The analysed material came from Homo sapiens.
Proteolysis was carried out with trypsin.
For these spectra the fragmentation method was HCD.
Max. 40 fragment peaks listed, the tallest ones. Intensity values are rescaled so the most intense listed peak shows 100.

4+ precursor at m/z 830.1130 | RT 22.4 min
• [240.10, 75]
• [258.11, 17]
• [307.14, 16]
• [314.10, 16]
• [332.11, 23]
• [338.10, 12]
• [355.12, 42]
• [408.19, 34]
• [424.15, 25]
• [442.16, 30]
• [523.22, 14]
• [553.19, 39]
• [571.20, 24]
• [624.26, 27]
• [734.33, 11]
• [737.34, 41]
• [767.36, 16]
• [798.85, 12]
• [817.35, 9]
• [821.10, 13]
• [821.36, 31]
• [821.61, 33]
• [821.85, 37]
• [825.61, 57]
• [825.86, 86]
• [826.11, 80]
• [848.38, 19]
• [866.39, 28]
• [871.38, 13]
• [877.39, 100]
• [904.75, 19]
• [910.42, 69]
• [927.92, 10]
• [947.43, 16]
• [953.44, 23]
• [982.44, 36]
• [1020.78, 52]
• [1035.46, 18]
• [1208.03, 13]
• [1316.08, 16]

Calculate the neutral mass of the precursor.
3316.423 Da = 4 × (m/z − 1.00728).

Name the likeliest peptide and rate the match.
EQDSEVSEDTKSEEKETEENKELTDTC(+57.02)K
Assignment confidence: 99%

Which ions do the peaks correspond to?
m/z 240.10: b2-H2O
m/z 258.11: b2
m/z 307.14: y2
m/z 314.10: DSE-H2O internal
m/z 332.11: DSE internal
m/z 355.12: b3-H2O
m/z 408.19: y3
m/z 442.16: b4-H2O
m/z 523.22: y4
m/z 571.20: b5-H2O
m/z 624.26: y5
m/z 734.33: y12²⁺
m/z 737.34: y6
m/z 798.85: y13²⁺
m/z 825.61: prec-H2O⁴⁺
m/z 825.86: prec-NH3⁴⁺
m/z 826.11: prec-NH3⁴⁺ M+1
m/z 848.38: y21³⁺
m/z 866.39: y7
m/z 877.39: y22³⁺
m/z 910.42: y23³⁺
m/z 953.44: y24³⁺
m/z 982.44: y25³⁺
m/z 1020.78: y26³⁺
m/z 1035.46: y17²⁺